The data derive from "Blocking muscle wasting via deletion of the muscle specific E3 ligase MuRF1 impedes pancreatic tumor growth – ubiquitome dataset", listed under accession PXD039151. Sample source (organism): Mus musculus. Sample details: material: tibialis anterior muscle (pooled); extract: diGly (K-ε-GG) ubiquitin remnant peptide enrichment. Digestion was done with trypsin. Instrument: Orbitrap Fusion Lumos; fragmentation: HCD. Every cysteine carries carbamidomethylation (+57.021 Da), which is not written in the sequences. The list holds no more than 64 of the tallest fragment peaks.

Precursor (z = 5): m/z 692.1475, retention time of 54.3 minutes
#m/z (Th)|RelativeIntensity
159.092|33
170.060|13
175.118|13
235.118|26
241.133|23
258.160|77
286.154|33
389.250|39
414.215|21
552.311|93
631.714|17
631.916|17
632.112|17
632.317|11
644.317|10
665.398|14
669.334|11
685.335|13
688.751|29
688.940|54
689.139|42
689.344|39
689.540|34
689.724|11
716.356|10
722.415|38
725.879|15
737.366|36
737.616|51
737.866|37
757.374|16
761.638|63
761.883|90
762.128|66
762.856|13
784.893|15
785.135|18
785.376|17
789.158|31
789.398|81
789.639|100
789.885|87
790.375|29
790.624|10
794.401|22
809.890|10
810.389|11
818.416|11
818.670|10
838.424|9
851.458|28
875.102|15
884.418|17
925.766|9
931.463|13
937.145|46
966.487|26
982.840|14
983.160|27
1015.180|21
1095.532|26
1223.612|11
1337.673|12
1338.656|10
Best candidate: WVQPHWSGDRATLTFSHLNKEDEGLYTIR [confident, 99%]
Modifications: none
Elemental formula: C156H230N44O46
Calculated monoisotopic mass: 3455.7011 Da
Precursor mass error: +0.0 ppm
Matched intensity: 36%
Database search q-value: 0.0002
Neutral mass: 3455.701 Da
Order not fixed by the main ion series: W1-V2, S7-T14, F15-S16, T27-I28
Peak labels: W immonium 159.09, y1 175.12, a2 258.16, b2 286.15, y3 389.25, b3 414.22, y4 552.31, y5 665.40, y11 2+ 669.33, p-NH3 5+ 688.75, y6 722.42, y12 2+ 725.88, y13 2+ 794.40, b14-NH3 2+ 809.89, b14-NH3 2+ isotope 810.39, b14 2+ 818.42, y7 851.46, y23 3+ 875.10, y24 3+ 937.15, y8 966.49, y25 3+ 982.84, y26 3+ 1015.18, y9 1095.53, y10 1223.61, y11 1337.67